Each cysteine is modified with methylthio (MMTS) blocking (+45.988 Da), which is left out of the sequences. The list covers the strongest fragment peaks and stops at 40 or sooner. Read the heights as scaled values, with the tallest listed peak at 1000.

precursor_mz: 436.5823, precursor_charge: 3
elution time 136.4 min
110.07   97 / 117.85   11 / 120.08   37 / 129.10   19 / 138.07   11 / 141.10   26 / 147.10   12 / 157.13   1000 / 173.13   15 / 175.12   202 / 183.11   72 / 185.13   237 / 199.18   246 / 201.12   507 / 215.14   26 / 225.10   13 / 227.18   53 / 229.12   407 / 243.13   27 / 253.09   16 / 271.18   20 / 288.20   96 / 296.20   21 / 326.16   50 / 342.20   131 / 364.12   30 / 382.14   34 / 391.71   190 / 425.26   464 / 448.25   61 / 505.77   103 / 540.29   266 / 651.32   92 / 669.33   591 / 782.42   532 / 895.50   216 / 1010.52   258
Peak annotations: 175.12 = y1 +R, 288.20 = y2 +L, 425.26 = y3 +H, 540.29 = y4 +D, 669.33 = y5 +E, 782.42 = y6 +L, 391.71 = y6^2+, 895.50 = y7 +L, 448.25 = y7^2+, 1010.52 = y8 +D, 505.77 = y8^2+, 185.13 = b2 +AL, 271.18 = y2-NH3, 651.32 = y5-H2O, 326.16 = y5-H2O^2+, 157.13 = a2, 199.18 = internal LI-CO, 201.12 = internal ID-CO, 215.14 = internal LE-CO, 225.10 = internal DH-CO, 227.18 = internal LI, 229.12 = internal ID, 243.13 = internal LE, 253.09 = internal DH, 342.20 = internal LID, 364.12 = internal EDH-H2O, 382.14 = internal EDH, 110.07 = imm(H)
Match: ALIDLLEDHLR, confident, 99%
Cleavages seen: 9 of 10 | Organism: Gallus gallus | Order taken from the database: A1-L2

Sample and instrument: In terms of species, the sample is from Gallus gallus. Experimental condition: strain: specific-pathogen-free White Leghorn; material: spleen; time: 4 days post-infection. The protease used was trypsin. Instrument = Q Exactive.